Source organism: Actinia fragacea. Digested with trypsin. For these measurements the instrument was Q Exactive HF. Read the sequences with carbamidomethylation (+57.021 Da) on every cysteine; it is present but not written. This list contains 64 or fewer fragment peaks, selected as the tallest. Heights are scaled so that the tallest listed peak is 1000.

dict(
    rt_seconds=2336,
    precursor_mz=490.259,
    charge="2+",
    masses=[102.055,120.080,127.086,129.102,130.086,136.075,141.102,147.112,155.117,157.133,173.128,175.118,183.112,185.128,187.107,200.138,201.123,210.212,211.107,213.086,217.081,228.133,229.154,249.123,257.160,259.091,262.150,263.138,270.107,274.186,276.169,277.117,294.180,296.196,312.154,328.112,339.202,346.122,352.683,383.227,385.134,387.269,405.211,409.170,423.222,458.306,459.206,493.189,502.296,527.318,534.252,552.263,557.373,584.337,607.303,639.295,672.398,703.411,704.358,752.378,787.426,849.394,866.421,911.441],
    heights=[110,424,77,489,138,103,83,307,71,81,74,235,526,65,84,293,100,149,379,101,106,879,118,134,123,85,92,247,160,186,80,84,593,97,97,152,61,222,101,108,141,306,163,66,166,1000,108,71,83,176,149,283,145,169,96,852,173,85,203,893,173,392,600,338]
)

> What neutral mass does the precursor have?
The m/z less the proton mass (1.00728), all multiplied by 2, is 978.503 Da.

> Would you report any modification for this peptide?
None to report.

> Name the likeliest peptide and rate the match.
LNLSEEFK 0.99

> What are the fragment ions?
147.112 [y1], 294.180 [y2], 423.222 [y3], 552.263 [y4], 639.295 [y5], 752.378 [y6], 866.421 [y7], 228.133 [b2], 129.102 [y1-H2O], 130.086 [y1-NH3], 276.169 [y2-H2O], 405.211 [y3-H2O], 534.252 [y4-H2O], 849.394 [y7-NH3], 211.107 [b2-NH3], 200.138 [a2], 173.128 [int LS-CO], 183.112 [int LS-H2O], 201.123 [int LS], 217.081 [int SE], 249.123 [int EF-CO], 259.091 [int EE], 277.117 [int EF], 328.112 [int SEE-H2O], 346.122 [int SEE], 459.206 [int LSEE], 493.189 [int SEEF], 102.055 [immonium E], 120.080 [immonium F]

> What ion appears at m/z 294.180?
The peak at m/z 294.180 is assigned to y2, which represents the last 2 residues (FK), charge 1+.

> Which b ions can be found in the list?
b2.

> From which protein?
Uncharacterized protein LOC116294664 isoform X1 (LOC116294664, A0A6P8HZX9, Actinia tenebrosa), residues 332 to 339.